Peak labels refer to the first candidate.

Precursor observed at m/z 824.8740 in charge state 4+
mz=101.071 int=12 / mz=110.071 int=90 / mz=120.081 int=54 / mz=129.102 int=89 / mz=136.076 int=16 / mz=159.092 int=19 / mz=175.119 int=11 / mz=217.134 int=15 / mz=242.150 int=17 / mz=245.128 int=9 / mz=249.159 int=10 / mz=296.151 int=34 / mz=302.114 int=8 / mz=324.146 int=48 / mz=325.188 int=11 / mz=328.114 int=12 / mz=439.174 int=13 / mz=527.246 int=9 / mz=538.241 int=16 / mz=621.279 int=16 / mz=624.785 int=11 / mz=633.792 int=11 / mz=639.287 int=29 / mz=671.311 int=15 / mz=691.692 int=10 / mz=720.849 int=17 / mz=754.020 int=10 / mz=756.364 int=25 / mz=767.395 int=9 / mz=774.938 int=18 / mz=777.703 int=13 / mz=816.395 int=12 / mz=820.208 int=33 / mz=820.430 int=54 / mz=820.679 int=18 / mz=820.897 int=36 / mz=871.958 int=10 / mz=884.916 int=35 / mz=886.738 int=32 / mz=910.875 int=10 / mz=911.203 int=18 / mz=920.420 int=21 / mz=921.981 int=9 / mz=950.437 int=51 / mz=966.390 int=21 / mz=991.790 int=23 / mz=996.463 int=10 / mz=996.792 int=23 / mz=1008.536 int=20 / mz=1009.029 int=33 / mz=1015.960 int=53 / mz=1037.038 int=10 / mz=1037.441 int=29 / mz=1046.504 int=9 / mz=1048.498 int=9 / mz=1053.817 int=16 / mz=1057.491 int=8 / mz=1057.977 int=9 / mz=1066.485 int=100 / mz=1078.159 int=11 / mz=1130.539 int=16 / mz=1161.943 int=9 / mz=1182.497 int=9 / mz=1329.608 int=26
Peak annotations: [(175.119, "y(1)"), (671.311, "y(10)++"), (720.849, "y(11)++"), (756.364, "y(12)++"), (884.916, "y(14)++"), (950.437, "y(15)++"), (1015.960, "y(16)++"), (1066.485, "y(17)++"), (1130.539, "y(18)++"), (754.020, "y(18)+++"), (777.703, "y(19)+++"), (1329.608, "y(22)++"), (886.738, "y(22)+++"), (920.420, "y(23)+++"), (991.790, "y(25)+++"), (1053.817, "y(26)+++"), (324.146, "b(2)"), (439.174, "b(3)"), (538.241, "b(4)"), (639.287, "b(5)"), (966.390, "b(8)"), (1037.441, "b(9)"), (633.792, "b(11)++"), (1057.491, "y(17)-H2O++"), (1057.977, "y(17)-NH3++"), (621.279, "b(5)-H2O"), (624.785, "b(11)-H2O++"), (296.151, "a(2)"), (302.114, "internal WD"), (328.114, "internal PDD"), (527.246, "internal PDDAK"), (101.071, "imm Q"), (110.071, "imm H"), (120.081, "imm F"), (136.076, "imm Y"), (159.092, "imm W")]
Best hit: HWDVTPDDAKTMMEQAVWCPANREYFR
ID confidence: 99%
Chemical formula: C145H210N40O43S3
Explained intensity: 64%
Bond coverage: 15 of 26
Protein's organism: Akkermansia muciniphila
Stretches of unproven order: P6-D8, E14-Q15, W18-F26

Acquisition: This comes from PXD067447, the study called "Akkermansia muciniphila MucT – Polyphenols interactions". The biological material was derived from Akkermansia muciniphila ATCC BAA-835. Recorded for this sample: strain: MucT (ATCC BAA-835); material: cells; medium: basal medium; treatment: vehicle control; time: 21 h. The proteins were cleaved with trypsin. Run on Orbitrap Exploris 480, fragmented with HCD.